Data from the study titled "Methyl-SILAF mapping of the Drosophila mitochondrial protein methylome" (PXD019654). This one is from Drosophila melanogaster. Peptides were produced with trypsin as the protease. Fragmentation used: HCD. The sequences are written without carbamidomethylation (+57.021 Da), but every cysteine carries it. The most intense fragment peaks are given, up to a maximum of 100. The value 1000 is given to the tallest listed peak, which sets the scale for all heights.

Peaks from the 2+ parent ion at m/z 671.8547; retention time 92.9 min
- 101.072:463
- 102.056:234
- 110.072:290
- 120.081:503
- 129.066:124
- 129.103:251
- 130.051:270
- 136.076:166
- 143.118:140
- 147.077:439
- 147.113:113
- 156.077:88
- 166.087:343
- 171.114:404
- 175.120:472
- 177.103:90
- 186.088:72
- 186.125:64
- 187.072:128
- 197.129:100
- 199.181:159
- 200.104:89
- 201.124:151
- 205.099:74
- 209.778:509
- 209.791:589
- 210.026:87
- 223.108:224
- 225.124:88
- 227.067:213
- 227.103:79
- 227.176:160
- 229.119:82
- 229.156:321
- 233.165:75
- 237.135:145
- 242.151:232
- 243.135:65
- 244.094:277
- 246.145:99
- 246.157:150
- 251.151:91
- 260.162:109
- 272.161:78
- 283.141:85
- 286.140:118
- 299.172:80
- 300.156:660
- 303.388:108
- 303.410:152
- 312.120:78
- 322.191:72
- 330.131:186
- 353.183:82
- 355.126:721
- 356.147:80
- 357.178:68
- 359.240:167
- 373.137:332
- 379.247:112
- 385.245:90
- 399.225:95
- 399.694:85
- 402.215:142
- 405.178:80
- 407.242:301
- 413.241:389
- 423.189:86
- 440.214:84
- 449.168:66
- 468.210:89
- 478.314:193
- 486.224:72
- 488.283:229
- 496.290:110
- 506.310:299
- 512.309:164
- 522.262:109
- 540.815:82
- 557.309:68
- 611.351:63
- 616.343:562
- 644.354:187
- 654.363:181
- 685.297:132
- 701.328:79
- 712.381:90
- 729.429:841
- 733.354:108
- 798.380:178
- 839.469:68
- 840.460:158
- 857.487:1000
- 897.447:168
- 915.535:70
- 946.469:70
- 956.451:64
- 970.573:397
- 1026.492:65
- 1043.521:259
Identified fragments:
- y1, 175.12
- y2, 246.16
- y3, 359.24
- y4, 488.28
- y5, 616.34
- y6, 729.43
- y7, 857.49
- y8, 970.57
- b3, 373.14
- b4, 486.22
- y7-H2O, 839.47
- y7-NH3, 840.46
- y9-H2O(2+), 540.82
- b2-H2O, 227.07
- b3-H2O, 355.13
- b4-H2O, 468.21
- a1, 102.06
- int DQL, 357.18
- immonium Q, 101.07
Candidates: {"EDQLQLQELAR": "99%"}
Modifications: none; Monoisotopic mass: 1341.6888 Da; Cleavages seen: 8 of 10; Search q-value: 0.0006; Observed mass: 1341.695 Da